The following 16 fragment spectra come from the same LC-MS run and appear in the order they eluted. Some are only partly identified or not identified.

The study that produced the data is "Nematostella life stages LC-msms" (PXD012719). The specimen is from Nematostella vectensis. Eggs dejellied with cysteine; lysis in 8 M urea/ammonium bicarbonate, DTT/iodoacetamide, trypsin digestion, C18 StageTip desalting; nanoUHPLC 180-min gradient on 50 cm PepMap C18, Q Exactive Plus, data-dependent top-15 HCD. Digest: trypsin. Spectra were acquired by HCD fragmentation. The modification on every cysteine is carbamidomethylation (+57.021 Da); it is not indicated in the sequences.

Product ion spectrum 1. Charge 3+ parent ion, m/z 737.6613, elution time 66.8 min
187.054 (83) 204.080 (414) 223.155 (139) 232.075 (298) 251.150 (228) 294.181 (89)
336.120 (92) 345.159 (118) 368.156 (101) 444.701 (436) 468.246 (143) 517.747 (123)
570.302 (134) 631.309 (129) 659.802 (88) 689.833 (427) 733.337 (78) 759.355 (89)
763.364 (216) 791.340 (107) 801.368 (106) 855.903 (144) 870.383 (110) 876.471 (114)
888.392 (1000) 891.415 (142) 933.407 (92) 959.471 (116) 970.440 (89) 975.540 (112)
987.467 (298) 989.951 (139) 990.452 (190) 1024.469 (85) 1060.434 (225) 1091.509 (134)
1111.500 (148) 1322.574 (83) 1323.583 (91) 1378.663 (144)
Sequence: CALNARN[Deamidated]SVYGDPCYGTYK isolated at M+1
Estimated confidence: tentative
Competing matches: CALN[Deamidated]ARNSVYGDPCYGTYK isolated at M+1 - doubtful
Annotation, taking the likeliest candidate:
468.25 y4
631.31 y5
791.34 y6
1060.43 y9
933.41 y16²⁺
989.95 y17²⁺
232.08 b2
345.16 b3
801.37 b7
888.39 b8
444.70 b8²⁺
987.47 b9
1322.57 b12
870.38 b8-H2O
970.44 b9-NH3
204.08 a2
959.47 a9
336.12 int. YGD
990.45 y17²⁺ M+1
1323.58 b12 M+1

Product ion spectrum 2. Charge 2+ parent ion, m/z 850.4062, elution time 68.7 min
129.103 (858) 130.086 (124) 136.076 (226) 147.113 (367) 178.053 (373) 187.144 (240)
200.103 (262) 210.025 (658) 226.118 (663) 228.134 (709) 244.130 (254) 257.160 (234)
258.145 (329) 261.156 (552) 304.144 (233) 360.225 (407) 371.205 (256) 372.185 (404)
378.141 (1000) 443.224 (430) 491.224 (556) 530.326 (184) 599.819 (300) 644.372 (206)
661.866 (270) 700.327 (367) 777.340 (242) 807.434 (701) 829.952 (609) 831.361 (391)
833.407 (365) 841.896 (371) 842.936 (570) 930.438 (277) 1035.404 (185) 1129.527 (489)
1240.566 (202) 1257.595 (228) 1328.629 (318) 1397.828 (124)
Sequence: [Carbamyl]-TVQAQAQVMAEEHSK
Estimated confidence: fairly confident
Modifications: carbamylation on the N-terminus; Calculated mass: 1698.7995 Da; Matched intensity: 39%; Protein: Uncharacterized protein (NEMVEDRAFT_v1g243880, A7SA31); Species: Nematostella vectensis; Residues the ladder does not order: T1-V2, A6-Q7, A10-E12, H13-S14
Annotation:
147.11 y1
371.21 y3
700.33 y6
831.36 y7
930.44 y8
1129.53 y10
1257.60 y11
1328.63 y12
244.13 b2
372.19 b3
443.22 b4
129.10 y1-H2O
130.09 y1-NH3
1240.57 y11-NH3
226.12 b2-H2O
841.90 p-NH3²⁺

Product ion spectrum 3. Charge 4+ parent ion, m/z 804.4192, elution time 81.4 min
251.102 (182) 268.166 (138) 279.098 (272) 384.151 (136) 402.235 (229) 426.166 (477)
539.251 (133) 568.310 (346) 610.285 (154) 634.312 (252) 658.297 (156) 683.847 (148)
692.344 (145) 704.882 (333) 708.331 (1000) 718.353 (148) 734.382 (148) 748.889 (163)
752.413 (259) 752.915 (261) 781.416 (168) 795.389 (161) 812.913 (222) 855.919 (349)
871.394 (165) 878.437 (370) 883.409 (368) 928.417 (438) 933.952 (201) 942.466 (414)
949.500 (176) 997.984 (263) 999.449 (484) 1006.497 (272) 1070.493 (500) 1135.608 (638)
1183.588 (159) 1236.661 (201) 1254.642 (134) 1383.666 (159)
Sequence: KISNAHTIGCNAVSWAPAVTPGSILEHPASK isolated at M+1
Estimated confidence: fairly confident
Modifications: only the fixed ones; Calculated mass: 3212.6401 Da; Matched intensity: 28%; Protein: Protein SEC13 homolog (NEMVEDRAFT_v1g243846, A7S9W6); Species: Nematostella vectensis; Residues the ladder does not order: K1-T7, I8-A12, S14-A16, P17-V19, P21-I24, L25-H27, P28-K31
Annotation:
402.24 y4
781.42 y7
1135.61 y11
568.31 y11²⁺
1236.66 y12
752.41 b7
634.31 b12²⁺
683.85 b13²⁺
855.92 b16²⁺
734.38 b7-H2O
718.35 b14-H2O²⁺
268.17 int. PAV

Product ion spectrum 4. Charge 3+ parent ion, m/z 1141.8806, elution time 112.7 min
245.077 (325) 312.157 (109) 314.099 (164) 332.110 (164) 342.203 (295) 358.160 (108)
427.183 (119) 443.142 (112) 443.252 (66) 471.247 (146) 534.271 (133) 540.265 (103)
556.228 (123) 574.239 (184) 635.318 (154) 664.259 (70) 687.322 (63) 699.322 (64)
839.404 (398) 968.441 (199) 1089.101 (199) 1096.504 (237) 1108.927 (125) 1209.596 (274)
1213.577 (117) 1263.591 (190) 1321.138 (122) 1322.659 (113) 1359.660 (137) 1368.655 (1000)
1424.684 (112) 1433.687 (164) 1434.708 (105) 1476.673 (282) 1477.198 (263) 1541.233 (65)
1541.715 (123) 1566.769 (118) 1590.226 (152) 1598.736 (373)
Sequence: LIDESEPLTEEEQSEKDQLLQEGFTNWSK isolated at M+1
Estimated confidence: fairly confident
Modifications: none; Calculated mass: 3421.6049 Da; Matched intensity: 74%; Protein: Uncharacterized protein (NEMVEDRAFT_v1g226879, A7S667); Species: Nematostella vectensis; Residues the ladder does not order: S5-E6, P7-L8, T9-Q18, N26-K29
Annotation:
534.27 y4
635.32 y5
839.40 y7
968.44 y8
1096.50 y9
1209.60 y10
1322.66 y11
1263.59 y21²⁺
1368.66 y23²⁺
1476.67 y25²⁺
1541.23 y26²⁺
1598.74 y27²⁺
342.20 b3
471.25 b4
687.32 b6
1321.14 b23²⁺
1359.66 y23-H2O²⁺
1424.68 y24-NH3²⁺
1590.23 y27-NH3²⁺
540.27 b5-H2O
443.25 a4
245.08 int. DE
314.10 int. DES-H2O
332.11 int. DES
358.16 int. IDE
699.32 int. PLTEEE

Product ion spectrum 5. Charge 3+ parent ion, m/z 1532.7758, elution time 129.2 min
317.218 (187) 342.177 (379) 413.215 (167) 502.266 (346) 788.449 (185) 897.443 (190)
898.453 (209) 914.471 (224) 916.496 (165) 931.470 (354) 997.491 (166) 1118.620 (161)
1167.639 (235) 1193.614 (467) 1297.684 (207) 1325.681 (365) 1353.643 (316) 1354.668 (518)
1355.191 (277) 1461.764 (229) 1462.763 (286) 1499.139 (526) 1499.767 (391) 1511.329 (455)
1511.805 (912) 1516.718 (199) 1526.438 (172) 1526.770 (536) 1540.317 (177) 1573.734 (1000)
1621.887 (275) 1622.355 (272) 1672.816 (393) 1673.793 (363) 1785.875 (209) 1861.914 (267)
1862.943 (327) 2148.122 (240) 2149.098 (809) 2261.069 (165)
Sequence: GILNLVQISPRTKHENSVFTVMEN[Deamidated]TLVGYCPVTYTTLNER isolated at M+1
Estimated confidence: tentative
Competing matches: GILN[Deamidated]LVQISPRTKHENSVFTVMENTLVGYCPVTYTTLNER isolated at M+1 - doubtful; GILNLVQISPRTKHEN[Deamidated]SVFTVMENTLVGYCPVTYTTLNER isolated at M+1 - doubtful; GILNLVQISPRTKHENSVFTVMENTLVGYCPVTYTTLNER isolated at M+2 - doubtful
The extra dalton could be deamidation or an isotope peak.
Protein: Vitellogenin (NEMVEDRAFT_v1g205229, A7S177); Species: Nematostella vectensis
Annotation, taking the likeliest candidate:
997.49 y8
1193.61 y10
1353.64 y11
1516.72 y12
1573.73 y13
1672.82 y14
1785.88 y15
1354.67 y23²⁺
1167.64 b21²⁺
1297.68 b23²⁺
1355.19 b24²⁺
1511.81 b27²⁺
1540.32 b28²⁺
1526.44 p-H2O³⁺
1526.77 p-NH3³⁺

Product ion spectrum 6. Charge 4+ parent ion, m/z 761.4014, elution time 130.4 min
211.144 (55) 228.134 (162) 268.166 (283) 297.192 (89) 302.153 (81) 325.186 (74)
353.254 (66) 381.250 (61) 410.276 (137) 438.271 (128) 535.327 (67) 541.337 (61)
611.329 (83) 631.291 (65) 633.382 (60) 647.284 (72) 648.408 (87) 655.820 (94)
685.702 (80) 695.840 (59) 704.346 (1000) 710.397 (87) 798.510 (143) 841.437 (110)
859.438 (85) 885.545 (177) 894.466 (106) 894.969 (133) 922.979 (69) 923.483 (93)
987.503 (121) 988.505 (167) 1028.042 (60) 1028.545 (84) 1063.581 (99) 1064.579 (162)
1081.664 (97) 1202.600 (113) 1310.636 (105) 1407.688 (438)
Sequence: MGLVDMLVQPLGPGLLPPSENTHQQLEK isolated at M+1
Estimated confidence: fairly confident
Modifications: none; Calculated mass: 3040.5726 Da; Matched intensity: 71%; Protein: enoyl-CoA hydratase (NEMVEDRAFT_v1g189124, A7SF39); Species: Nematostella vectensis; Residues the ladder does not order: M1-L3, V4-M6, L7-V8, P10-L11, P13-L16, P18-K28
Annotation:
1310.64 y11
655.82 y11²⁺
1407.69 y12
704.35 y12²⁺
894.47 y16²⁺
922.98 y17²⁺
1028.04 y19²⁺
685.70 y19³⁺
302.15 b3
647.28 b6
859.44 b8
987.50 b9
695.84 y12-NH3²⁺
841.44 b8-H2O
211.14 int. PL
228.13 int. VQ
268.17 int. PLG
325.19 int. VQP
381.25 int. PGLL
438.27 int. LVQP
535.33 int. PLGPGL
894.97 y16²⁺ M+1
923.48 y17²⁺ M+1
988.51 b9 M+1
1028.55 y19²⁺ M+1

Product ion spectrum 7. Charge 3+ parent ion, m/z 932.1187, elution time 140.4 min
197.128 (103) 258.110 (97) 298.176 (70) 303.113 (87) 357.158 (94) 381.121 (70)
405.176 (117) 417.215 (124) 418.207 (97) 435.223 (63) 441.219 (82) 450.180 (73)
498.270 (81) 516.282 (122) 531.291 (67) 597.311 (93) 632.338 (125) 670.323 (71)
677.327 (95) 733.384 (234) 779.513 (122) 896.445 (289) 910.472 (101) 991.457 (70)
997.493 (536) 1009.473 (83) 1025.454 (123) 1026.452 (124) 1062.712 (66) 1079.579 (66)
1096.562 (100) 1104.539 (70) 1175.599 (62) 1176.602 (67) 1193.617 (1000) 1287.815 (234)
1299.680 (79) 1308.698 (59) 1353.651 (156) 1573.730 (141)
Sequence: SVFTVMENTLVGYCPVTYTTLNER
Estimated confidence: confident
Modifications: only the fixed ones; Calculated mass: 2793.3354 Da; Matched intensity: 71%; Protein: Vitellogenin (NEMVEDRAFT_v1g205229, A7S177); Species: Nematostella vectensis; Residues the ladder does not order: S1-T4, V5-T9, L10-V11, G12-Y13, N22-R24
Annotation:
418.21 y3
531.29 y4
632.34 y5
733.38 y6
896.45 y7
997.49 y8
1096.56 y9
1193.62 y10
597.31 y10²⁺
1353.65 y11
677.33 y11²⁺
1573.73 y13
435.22 b4
1009.47 b9
1175.60 y10-H2O
1176.60 y10-NH3
417.22 b4-H2O
516.28 b5-H2O
991.46 b9-H2O
1104.54 b10-H2O
197.13 int. PV
298.18 int. PVT
357.16 int. CPV
381.12 int. GYC

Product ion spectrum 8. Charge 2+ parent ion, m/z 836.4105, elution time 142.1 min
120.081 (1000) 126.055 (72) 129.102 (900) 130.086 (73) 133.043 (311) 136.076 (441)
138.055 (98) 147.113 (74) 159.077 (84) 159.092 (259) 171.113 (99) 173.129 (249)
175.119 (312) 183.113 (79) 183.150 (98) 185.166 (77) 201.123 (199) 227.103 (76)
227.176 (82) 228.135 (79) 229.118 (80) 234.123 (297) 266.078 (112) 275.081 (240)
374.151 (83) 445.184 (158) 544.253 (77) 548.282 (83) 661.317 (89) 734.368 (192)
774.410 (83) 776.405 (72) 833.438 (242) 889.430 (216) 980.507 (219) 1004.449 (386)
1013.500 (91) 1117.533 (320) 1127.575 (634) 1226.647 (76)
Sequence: VACNVFFVWEMLR isolated at M+1
Estimated confidence: confident
Modifications: only the fixed ones; Calculated mass: 1669.8109 Da; Matched intensity: 45%; Protein: Uncharacterized protein (NEMVEDRAFT_v1g221241, A7T272); Species: Nematostella vectensis; Residues the ladder does not order: V1-A2, C3-N4, E10-L12
Annotation:
175.12 y1
548.28 y4
734.37 y5
833.44 y6
980.51 y7
1127.58 y8
1226.65 y9
171.11 b2
445.18 b4
544.25 b5
374.15 int. CNV
120.08 immonium F
133.04 immonium C(cam)
159.09 immonium W

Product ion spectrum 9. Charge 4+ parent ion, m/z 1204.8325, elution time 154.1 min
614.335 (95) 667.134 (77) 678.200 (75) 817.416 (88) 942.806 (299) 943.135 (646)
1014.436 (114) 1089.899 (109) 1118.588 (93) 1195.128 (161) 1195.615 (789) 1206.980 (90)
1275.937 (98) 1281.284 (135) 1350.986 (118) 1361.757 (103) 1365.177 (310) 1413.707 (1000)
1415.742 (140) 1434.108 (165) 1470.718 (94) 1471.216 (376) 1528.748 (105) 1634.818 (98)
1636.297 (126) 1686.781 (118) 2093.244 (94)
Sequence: SLFTETSPLPANWTSQDN[Deamidated]PPYAYYLYYMYSNMVVLNHLRR
Estimated confidence: doubtful
Competing matches: SLFTETSPLPANWTSQDNPPYAYYLYYMYSNMVVLNHLRR isolated at M+1 - doubtful
The extra dalton could be deamidation or an isotope peak.
Annotation, taking the likeliest candidate:
1365.18 y21²⁺
1413.71 y22²⁺
942.81 y22³⁺
1471.22 y23²⁺
1528.75 y24²⁺
1350.99 y33³⁺
943.14 y22³⁺ M+1

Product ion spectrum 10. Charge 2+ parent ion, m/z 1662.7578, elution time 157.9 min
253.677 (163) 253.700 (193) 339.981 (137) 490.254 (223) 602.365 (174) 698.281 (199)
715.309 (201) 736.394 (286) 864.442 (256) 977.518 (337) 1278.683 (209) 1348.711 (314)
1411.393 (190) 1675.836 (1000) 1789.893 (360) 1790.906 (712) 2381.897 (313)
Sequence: DNWEGITDWTDAENPTEASNVLQFVEDVK isolated at M+2
Estimated confidence: fairly confident
Modifications: none; Calculated mass: 3321.4950 Da; Matched intensity: 74%; Protein: Peroxisomal multifunctional enzyme type 2 (NEMVEDRAFT_v1g217427, A7STV7); Species: Nematostella vectensis; Residues the ladder does not order: D1-I6, T7-E13, P15-E17, A18-V21, F24-V25, E26-K29
Annotation:
490.25 y4
736.39 y6
864.44 y7
977.52 y8
1348.71 y12
1675.84 y15
1789.89 y16
715.31 b6
698.28 b6-NH3
1790.91 y16 M+1

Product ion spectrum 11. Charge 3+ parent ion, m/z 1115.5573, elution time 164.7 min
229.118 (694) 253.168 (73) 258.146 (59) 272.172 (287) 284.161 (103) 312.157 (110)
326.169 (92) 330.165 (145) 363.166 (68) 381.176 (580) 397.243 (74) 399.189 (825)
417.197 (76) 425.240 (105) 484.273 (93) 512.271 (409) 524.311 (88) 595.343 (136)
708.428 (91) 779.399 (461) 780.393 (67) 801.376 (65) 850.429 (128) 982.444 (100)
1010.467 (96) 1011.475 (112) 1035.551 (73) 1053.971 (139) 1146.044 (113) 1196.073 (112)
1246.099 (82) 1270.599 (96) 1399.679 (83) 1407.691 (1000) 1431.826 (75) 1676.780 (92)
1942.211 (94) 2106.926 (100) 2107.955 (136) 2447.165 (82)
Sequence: DLTSIPDLVVALGSASQSGFDFICAPICHPR isolated at M+1
Estimated confidence: fairly confident
Modifications: only the fixed ones; Calculated mass: 3342.6377 Da; Matched intensity: 72%; Protein: Protein arginine N-methyltransferase (NEMVEDRAFT_v1g166119, A7S3Y9); Species: Nematostella vectensis; Residues the ladder does not order: D1-L2, P6-V10, A11-L12, G13-Q17, S18-D21, F22-I23, P26-H29, P30-R31
Annotation:
272.17 y2
779.40 y6
850.43 y7
1010.47 y8
1270.60 y10
1676.78 y14
2106.93 y19
1053.97 y19²⁺
1146.04 y21²⁺
1407.69 y26²⁺
229.12 b2
330.17 b3
417.20 b4
312.16 b3-H2O
399.19 b4-H2O
512.27 b5-H2O
258.15 int. LGS
326.17 int. IPD
425.24 int. PDLV
524.31 int. PDLVV
595.34 int. PDLVVA
1011.48 y8 M+1

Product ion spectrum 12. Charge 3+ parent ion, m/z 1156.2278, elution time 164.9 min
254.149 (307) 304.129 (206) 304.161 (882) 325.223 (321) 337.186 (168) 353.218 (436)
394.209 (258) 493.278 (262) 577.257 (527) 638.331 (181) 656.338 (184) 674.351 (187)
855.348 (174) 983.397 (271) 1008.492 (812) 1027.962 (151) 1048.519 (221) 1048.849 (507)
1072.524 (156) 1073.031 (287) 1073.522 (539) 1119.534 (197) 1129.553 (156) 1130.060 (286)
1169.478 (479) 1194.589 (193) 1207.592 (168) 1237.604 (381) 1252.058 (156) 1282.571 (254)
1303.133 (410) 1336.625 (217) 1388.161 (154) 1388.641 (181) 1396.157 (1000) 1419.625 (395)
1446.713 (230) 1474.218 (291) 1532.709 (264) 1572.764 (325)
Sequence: YSAPVGVWMSEIGTLNQVIHLWQYDSADER isolated at M+2
Estimated confidence: fairly confident
Modifications: none; Calculated mass: 3463.6507 Da; Matched intensity: 66%; Protein: NIPSNAP domain-containing protein (NEMVEDRAFT_v1g186249, A7S6D8); Species: Nematostella vectensis; Residues the ladder does not order: Y1-A3, P4-V5, G6-V7, S10-E11, G13-V18, Y24-D25, S26-D28, E29-R30
Annotation:
304.16 y2
577.26 y5
855.35 y7
983.40 y8
1169.48 y9
1282.57 y10
1419.63 y11
1532.71 y12
1073.03 y18²⁺
1129.55 y19²⁺
1237.60 y21²⁺
1303.13 y22²⁺
1396.16 y23²⁺
1474.22 y25²⁺
1048.52 y27³⁺
674.35 b7
304.13 b3-H2O
656.34 b7-H2O
1572.76 b28-NH3²⁺
254.15 int. PVG
353.22 int. PVGV
1048.85 y27³⁺ M+1
1130.06 y19²⁺ M+1

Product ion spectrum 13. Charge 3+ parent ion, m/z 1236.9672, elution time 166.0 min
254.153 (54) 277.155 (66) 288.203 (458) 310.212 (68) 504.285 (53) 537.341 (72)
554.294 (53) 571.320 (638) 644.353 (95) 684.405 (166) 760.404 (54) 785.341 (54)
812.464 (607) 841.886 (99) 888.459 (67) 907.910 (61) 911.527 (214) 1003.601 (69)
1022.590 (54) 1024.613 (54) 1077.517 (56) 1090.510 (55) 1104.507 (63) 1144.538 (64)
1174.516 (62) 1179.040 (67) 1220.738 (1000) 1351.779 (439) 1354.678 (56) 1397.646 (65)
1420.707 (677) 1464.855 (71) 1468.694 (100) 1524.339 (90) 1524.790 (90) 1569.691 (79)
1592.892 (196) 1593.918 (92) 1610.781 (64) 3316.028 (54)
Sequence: YLVQQQQSDGSYGDLMSTIQIMPVLVGAIPADLR isolated at M+2
Estimated confidence: fairly confident
Competing matches: YLVQQQQSDGSYGDLMSTIQ[Deamidated]IMPVLVGAIPADLR isolated at M+1 - doubtful
The extra dalton could be deamidation or an isotope peak.
Modifications: none; Calculated mass: 3705.8746 Da; Matched intensity: 69%; Protein: Transcobalamin-like C-terminal domain-containing protein (NEMVEDRAFT_v1g241193, A7RWL1); Species: Nematostella vectensis; Residues the ladder does not order: Y1-L2, V3-Q4, S8-D9, G10-Y12, G13-D14, L15-I19, P23-V24, G27-A28, P30-D32, L33-R34
Annotation, taking the likeliest candidate:
288.20 y2
571.32 y5
684.41 y6
812.46 y8
911.53 y9
1024.61 y10
1220.74 y12
1351.78 y13
1464.86 y14
1592.89 y15
277.16 b2
504.29 b4
760.40 b6
888.46 b7
1090.51 b9
1397.65 b12
1569.69 b14
554.29 y5-NH3
310.21 int. PVL
537.34 int. PVLVGA

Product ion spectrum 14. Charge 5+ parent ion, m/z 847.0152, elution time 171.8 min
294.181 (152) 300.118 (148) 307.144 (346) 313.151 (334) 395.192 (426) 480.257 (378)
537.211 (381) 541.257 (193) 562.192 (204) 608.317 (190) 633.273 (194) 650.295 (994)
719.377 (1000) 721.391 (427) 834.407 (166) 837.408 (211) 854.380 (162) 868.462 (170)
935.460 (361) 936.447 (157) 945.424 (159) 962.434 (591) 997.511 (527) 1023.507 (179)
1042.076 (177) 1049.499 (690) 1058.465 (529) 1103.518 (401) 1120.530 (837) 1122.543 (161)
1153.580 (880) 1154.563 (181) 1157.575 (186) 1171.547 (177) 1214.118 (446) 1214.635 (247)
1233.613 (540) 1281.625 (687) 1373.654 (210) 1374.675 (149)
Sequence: VCNYLPSQIASECNAIVSEYGSTVLQIIANTDPTTLCK isolated at M+1
Estimated confidence: fairly confident
Modifications: only the fixed ones; Calculated mass: 4229.0330 Da; Matched intensity: 49%; Protein: Prosaposin (NEMVEDRAFT_v1g248018, A7SXX5); Species: Nematostella vectensis; Residues the ladder does not order: V1-Y4, P6-Q8, I9-S11, E12-I28, P33-L36, C37-K38
Annotation:
307.14 y2
719.38 y6
834.41 y7
935.46 y8
1049.50 y9
1120.53 y10
537.21 b4
650.30 b5
962.43 b8
1233.61 b11
1103.52 y10-NH3
608.32 y11-H2O²⁺
633.27 b5-NH3
945.42 b8-NH3
313.15 int. PSQ

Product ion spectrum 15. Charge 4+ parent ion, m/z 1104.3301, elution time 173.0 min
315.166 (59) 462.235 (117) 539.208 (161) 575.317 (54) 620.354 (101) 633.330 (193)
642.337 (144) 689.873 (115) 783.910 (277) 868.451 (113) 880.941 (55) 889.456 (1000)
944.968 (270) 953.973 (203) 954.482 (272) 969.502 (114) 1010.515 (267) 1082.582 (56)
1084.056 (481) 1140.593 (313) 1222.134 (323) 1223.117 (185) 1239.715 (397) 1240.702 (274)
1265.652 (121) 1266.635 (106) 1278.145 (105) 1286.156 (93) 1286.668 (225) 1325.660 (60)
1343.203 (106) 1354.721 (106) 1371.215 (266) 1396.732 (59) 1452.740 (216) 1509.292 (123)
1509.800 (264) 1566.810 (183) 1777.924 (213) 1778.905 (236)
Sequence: EDWKPVLTINSIIYGLQYLFLEPNPDDPLNKEAAEVLR isolated at M+1
Estimated confidence: fairly confident
Modifications: none; Calculated mass: 4412.2944 Da; Matched intensity: 87%; Protein: E2 NEDD8-conjugating enzyme (NEMVEDRAFT_v1g171977, A7SLW2); Species: Nematostella vectensis; Residues the ladder does not order: E1-L7, N10-S11, G15-L16, P23-N24, P25-D26, P28-R38
Annotation:
1239.72 y11
620.35 y11²⁺
1354.72 y12
1566.81 y14
783.91 y14²⁺
1777.92 y16
889.46 y16²⁺
953.97 y17²⁺
1010.52 y18²⁺
1084.06 y19²⁺
1140.59 y20²⁺
1222.13 y21²⁺
1286.16 y22²⁺
1371.22 y24²⁺
1452.74 y25²⁺
1509.29 y26²⁺
868.45 b7
969.50 b8
1082.58 b9
642.34 b11²⁺
1396.73 b12
880.94 y16-NH3²⁺
944.97 y17-H2O²⁺
1265.65 b11-H2O
1266.64 b11-NH3
633.33 b11-H2O²⁺
689.87 b12-H2O²⁺
315.17 int. INS
462.24 int. YGLQ
539.21 int. PNPDD
954.48 y17²⁺ M+1
1286.67 y22²⁺ M+1
1509.80 y26²⁺ M+1

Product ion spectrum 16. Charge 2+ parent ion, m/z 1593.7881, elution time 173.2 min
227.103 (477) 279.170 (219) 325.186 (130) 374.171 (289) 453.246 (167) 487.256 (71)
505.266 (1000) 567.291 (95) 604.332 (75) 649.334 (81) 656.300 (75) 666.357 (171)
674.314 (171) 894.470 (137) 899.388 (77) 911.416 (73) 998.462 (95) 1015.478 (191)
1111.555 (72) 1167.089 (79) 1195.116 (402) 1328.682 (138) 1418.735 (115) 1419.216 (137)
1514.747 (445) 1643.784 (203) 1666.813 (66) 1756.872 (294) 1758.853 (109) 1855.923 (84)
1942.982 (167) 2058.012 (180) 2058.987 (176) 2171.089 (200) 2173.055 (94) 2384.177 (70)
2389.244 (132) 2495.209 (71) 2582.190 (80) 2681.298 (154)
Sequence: DSFPNIQNVLDSVLEGENRPIEDVPEFI isolated at M+1
Estimated confidence: confident
Modifications: none; Calculated mass: 3184.5564 Da; Matched intensity: 78%; Protein: Glycogenin-1 (NEMVEDRAFT_v1g128989, A7SRP7); Species: Nematostella vectensis; Residues the ladder does not order: D1-F3, P4-I6, N8-V9, G16-E17, N18-D23, P25-E26, F27-I28
Annotation:
279.17 y2
505.27 y4
604.33 y5
1328.68 y11
1514.75 y13
1643.78 y14
1756.87 y15
1855.92 y16
1942.98 y17
2058.01 y18
2171.09 y19
2384.18 y21
1418.74 y25²⁺
674.31 b6
1015.48 b9
2681.30 b24
487.26 y4-H2O
2495.21 y22-NH3
656.30 b6-H2O
899.39 b8-NH3
998.46 b9-NH3
1111.56 b10-NH3
227.10 int. PE
325.19 int. PNI
374.17 int. PEF
453.25 int. PNIQ
567.29 int. PNIQN
666.36 int. PNIQNV